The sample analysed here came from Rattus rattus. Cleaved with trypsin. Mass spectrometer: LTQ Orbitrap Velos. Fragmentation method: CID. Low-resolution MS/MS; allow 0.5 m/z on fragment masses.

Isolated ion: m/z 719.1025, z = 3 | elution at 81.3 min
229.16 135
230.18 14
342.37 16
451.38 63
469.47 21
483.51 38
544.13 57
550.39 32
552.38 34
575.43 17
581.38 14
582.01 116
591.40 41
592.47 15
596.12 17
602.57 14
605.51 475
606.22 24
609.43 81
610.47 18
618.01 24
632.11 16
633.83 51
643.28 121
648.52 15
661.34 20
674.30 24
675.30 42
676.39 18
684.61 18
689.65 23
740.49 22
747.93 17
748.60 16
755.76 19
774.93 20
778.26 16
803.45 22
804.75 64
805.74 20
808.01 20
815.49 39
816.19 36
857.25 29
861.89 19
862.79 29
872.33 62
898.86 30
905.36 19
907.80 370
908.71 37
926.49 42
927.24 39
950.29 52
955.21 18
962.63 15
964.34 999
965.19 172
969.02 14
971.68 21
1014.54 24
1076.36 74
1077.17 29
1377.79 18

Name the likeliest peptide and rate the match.
(+304.21)-LK(+304.21)DALLDHDLALPL - 0.99

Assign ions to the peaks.
229.16 y2 | 483.51 b3++ | 689.65 b7++ | 815.49 b9++ | 872.33 b10++ | 582.01 b10+++ | 907.80 b11++ | 605.51 b11+++ | 964.34 b12++ | 643.28 b12+++

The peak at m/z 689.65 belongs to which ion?
At m/z 689.65: b7++, corresponding to the first 7 residues (LKDALLD), charge 2+.

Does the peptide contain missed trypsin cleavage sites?
Missed sites: 1, after K2.